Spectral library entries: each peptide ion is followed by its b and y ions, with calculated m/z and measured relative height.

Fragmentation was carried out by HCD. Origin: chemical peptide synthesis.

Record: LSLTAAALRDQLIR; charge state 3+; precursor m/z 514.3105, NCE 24
175.119   1 (y1)
201.123   20 (b2)
288.203   1 (y2)
314.207   1 (b3)
400.741   1 (y6 2+)
401.287   1 (y3)
415.255   3 (b4)
457.283   2 (y7 2+)
486.292   1 (b5)
492.801   6 (y8 2+)
528.320   20 (y9 2+)
529.346   4 (y4)
557.329   1 (b6)
563.838   41 (y10 2+)
614.362   85 (y11 2+)
628.366   1 (b7)
644.373   1 (y5)
670.904   100 (y12 2+)
714.420   83 (y13 2+)
1253.721   1 (b12)

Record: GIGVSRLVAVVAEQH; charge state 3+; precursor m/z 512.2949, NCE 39
156.077   100 (y1)
171.113   28 (b2)
228.134   8 (b3)
242.611   1 (y4 2+)
284.135   10 (y2)
285.672   1 (b6 2+)
292.145   1 (y5 2+)
327.203   1 (b4)
342.214   2 (b7 2+)
391.748   3 (b8 2+)
413.178   6 (y3)
414.235   1 (b5)
427.266   1 (b9 2+)
476.801   1 (b10 2+)
484.215   16 (y4)
561.325   1 (y10 2+)
570.336   5 (b6)
583.283   8 (y5)
604.841   1 (y11 2+)
654.375   1 (y12 2+)
682.352   1 (y6)
682.886   4 (y13 2+)
683.420   13 (b7)
753.389   2 (y7)
782.488   13 (b8)
852.457   1 (y8)
853.525   12 (b9)
952.594   7 (b10)
965.541   1 (y9)
1051.662   1 (b11)

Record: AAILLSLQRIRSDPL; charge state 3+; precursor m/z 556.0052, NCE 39
132.102   3 (y1)
143.081   26 (b2)
229.155   32 (y2)
256.166   33 (b3)
369.250   5 (b4)
492.783   1 (y8 2+)
549.325   3 (y9 2+)
587.315   3 (y5)
592.841   47 (y10 2+)
649.383   100 (y11 2+)
700.399   6 (y6)
705.925   92 (y12 2+)
719.430   5 (b13 2+)
762.467   27 (y13 2+)
797.986   9 (y14 2+)

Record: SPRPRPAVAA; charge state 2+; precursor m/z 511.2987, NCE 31
161.092   45 (y2)
185.092   13 (b2)
297.677   10 (b5 2+)
341.193   19 (b3)
419.256   21 (y8 2+)
428.250   13 (y5)
431.256   17 (b8 2+)
466.775   50 (b9 2+)
467.783   29 (y9 2+)
594.347   19 (b5)
681.404   100 (y7)

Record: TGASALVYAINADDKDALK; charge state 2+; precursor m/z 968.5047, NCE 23
147.113   12 (y1)
260.197   7 (y2)
331.234   11 (y3)
388.183   12 (b5)
446.261   6 (y4)
501.267   39 (b6)
574.356   26 (y5)
600.335   44 (b7)
668.841   3 (y12 2+)
689.383   11 (y6)
718.375   8 (y13 2+)
763.398   16 (b8)
774.917   11 (y14 2+)
803.391   5 (b16 2+)
804.410   10 (y7)
810.436   8 (y15 2+)
834.436   27 (b9)
838.910   11 (b17 2+)
853.952   10 (y16 2+)
875.447   14 (y8)
889.470   7 (y17 2+)
895.452   4 (b18 2+)
947.520   22 (b10)
989.490   51 (y9)
1061.563   4 (b11)
1102.574   43 (y10)
1132.600   6 (b12)
1173.611   51 (y11)
1247.627   4 (b13)
1336.674   100 (y12)
1362.654   10 (b14)
1435.743   41 (y13)
1490.749   4 (b15)
1548.827   10 (y14)
1605.776   12 (b16)
1676.813   8 (b17)
1789.897   10 (b18)

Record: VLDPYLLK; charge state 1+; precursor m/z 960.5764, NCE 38
147.113   96 (y1)
213.160   50 (b2)
260.197   93 (y2)
328.187   92 (b3)
373.281   84 (y3)
425.239   34 (b4)
536.344   33 (y4)
588.303   56 (b5)
633.397   100 (y5)
701.387   21 (b6)

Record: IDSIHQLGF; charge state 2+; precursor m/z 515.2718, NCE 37
166.086   100 (y1)
223.108   57 (y2)
229.118   48 (b2)
316.150   11 (b3)
347.680   2 (b6 2+)
464.250   9 (y4)
566.293   38 (b5)
601.309   45 (y5)
694.352   71 (b6)
714.393   5 (y6)
801.425   12 (y7)
807.436   6 (b7)
864.457   6 (b8)
916.452   23 (y8)

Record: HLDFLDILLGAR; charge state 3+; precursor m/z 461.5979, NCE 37
175.119   36 (y1)
208.634   1 (y4 2+)
246.156   4 (y2)
251.150   47 (b2)
303.178   70 (y3)
313.668   1 (b5 2+)
366.177   24 (b3)
416.262   100 (y4)
513.246   36 (b4)
529.346   57 (y5)
626.330   14 (b5)
642.430   10 (y6)
741.357   78 (b6)
757.457   10 (y7)
854.441   14 (b7)
967.525   2 (b8)

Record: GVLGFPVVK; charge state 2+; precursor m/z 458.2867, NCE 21
147.113   4 (y1)
157.097   31 (b2)
246.181   2 (y2)
270.181   16 (b3)
295.189   1 (y5 2+)
327.203   5 (b4)
380.242   79 (y7 2+)
429.776   1 (y8 2+)
442.302   15 (y4)
474.271   2 (b5)
589.371   18 (y5)
646.392   100 (y6)
670.392   1 (b7)
759.476   97 (y7)
769.461   2 (b8)

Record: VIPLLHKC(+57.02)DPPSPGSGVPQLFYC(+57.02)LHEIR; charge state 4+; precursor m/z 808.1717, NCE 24
175.119   10 (y1)
213.160   35 (b2)
277.656   3 (y4 2+)
288.203   14 (y2)
310.213   4 (b3)
414.213   2 (y6 2+)
417.246   9 (y3)
423.297   5 (b4)
492.587   4 (y11 3+)
495.745   9 (y7 2+)
536.381   3 (b5)
538.800   12 (b9 2+)
554.305   17 (y4)
569.279   10 (y8 2+)
587.326   4 (b10 2+)
624.986   41 (y16 3+)
625.821   5 (y9 2+)
667.389   7 (y5)
673.440   3 (b6)
686.347   6 (y18 3+)
698.379   2 (b20 3+)
718.698   100 (y19 3+)
738.377   75 (y11 2+)
747.401   2 (b21 3+)
787.911   3 (y12 2+)
816.422   5 (y13 2+)
827.419   18 (y6)
828.432   10 (b16 2+)
859.938   5 (y14 2+)
877.967   14 (b17 2+)
888.448   9 (y15 2+)
898.769   8 (y23 3+)
936.463   6 (y24 3+)
936.975   49 (y16 2+)
938.480   7 (b25 3+)
980.491   11 (y17 2+)
981.495   8 (b26 3+)
990.483   24 (y7)
1006.509   42 (y26 3+)
1029.017   8 (y18 2+)
1047.064   4 (b20 2+)
1076.592   26 (b9)
1077.544   47 (y19 2+)
1137.551   18 (y8)
1250.635   7 (y9)
1357.730   3 (b12)
1378.694   3 (y10)
1475.746   22 (y11)

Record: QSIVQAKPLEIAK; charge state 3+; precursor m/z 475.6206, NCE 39
147.113   50 (y1)
216.098   4 (b2)
218.150   44 (y2)
329.182   3 (b3)
331.234   20 (y3)
335.710   11 (y6 2+)
426.751   8 (b8 2+)
460.277   17 (y4)
499.306   3 (y9 2+)
548.840   9 (y10 2+)
573.361   13 (y5)
670.413   100 (y6)
755.441   13 (b7)
798.508   14 (y7)
852.494   3 (b8)
869.545   18 (y8)
997.604   3 (y9)

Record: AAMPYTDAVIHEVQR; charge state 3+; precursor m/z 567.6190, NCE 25
143.081   4 (b2)
175.119   1 (y1)
274.122   4 (b3)
303.178   1 (y2)
334.677   1 (y5 2+)
371.175   1 (b4)
391.219   1 (y6 2+)
402.246   1 (y3)
476.272   1 (y8 2+)
531.289   2 (y4)
533.786   1 (y9 2+)
584.309   8 (y10 2+)
665.841   9 (y11 2+)
668.347   5 (y5)
714.367   100 (y12 2+)
779.888   11 (y13 2+)
781.432   4 (y6)
815.406   1 (y14 2+)
880.500   1 (y7)
951.537   1 (y8)
1066.564   1 (y9)
1167.612   1 (y10)

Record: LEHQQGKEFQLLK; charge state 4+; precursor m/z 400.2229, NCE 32
147.113   100 (y1)
187.144   2 (y3 2+)
243.134   7 (b2)
254.629   2 (b4 2+)
260.197   51 (y2)
347.169   2 (b6 2+)
373.281   23 (y3)
380.193   20 (b3)
411.217   5 (b7 2+)
452.586   12 (y11 3+)
475.738   8 (b8 2+)
481.787   3 (y8 2+)
484.593   4 (b12 3+)
501.340   6 (y4)
508.251   6 (b4)
549.272   10 (b9 2+)
636.310   5 (b5)
648.408   14 (y5)
693.331   7 (b6)
777.451   16 (y6)
821.426   2 (b7)
962.567   3 (y8)
1097.537   2 (b9)

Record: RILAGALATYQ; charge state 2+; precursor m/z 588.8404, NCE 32
147.076   100 (y1)
256.171   1 (b5 2+)
270.192   1 (b2)
291.690   3 (b6 2+)
310.140   63 (y2)
348.232   9 (b7 2+)
383.277   4 (b3)
383.750   7 (b8 2+)
411.187   6 (y3)
434.274   7 (b9 2+)
454.314   4 (b4)
482.225   3 (y4)
511.335   4 (b5)
515.806   1 (b10 2+)
582.372   42 (b6)
595.309   1 (y5)
695.456   45 (b7)
766.493   50 (b8)
867.541   64 (b9)
1030.604   34 (b10)